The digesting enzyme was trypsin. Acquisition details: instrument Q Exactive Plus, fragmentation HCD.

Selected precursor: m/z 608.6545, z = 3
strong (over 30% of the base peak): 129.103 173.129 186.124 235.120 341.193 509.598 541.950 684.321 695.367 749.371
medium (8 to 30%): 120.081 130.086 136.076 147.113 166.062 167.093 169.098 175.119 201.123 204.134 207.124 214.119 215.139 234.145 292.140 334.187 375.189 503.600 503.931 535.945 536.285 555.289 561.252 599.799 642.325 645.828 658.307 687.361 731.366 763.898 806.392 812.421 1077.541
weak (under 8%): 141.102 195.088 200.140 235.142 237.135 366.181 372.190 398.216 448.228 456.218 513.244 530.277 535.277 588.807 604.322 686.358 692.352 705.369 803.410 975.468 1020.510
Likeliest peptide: SLPHVNVGTIGH(cam)VDHGK (weak)
Peak assignments:
a2: 173.13
y15(3+): 541.95
y2-H2O: 186.12
y1-H2O: 129.10
y13(2+): 695.37
y6: 749.37
y14(3+): 509.60
y3: 341.19
y7: 806.39
y1: 147.11
y14(2+): 763.90
y15(2+): 812.42
y2: 204.13
y1-NH3: 130.09
y10: 1077.54
b2: 201.12
y5: 555.29
y12(2+): 645.83
y6-H2O: 731.37
y6(2+): 375.19
internal PHV: 334.19
y13-H2O(2+): 686.36
y9: 1020.51
internal PHVNVG: 604.32
y6-H2O(2+): 366.18
internal PHVN: 448.23
internal NVGT: 372.19
y11(2+): 588.81
y4: 456.22
y10-H2O(2+): 530.28
y15-H2O(2+): 803.41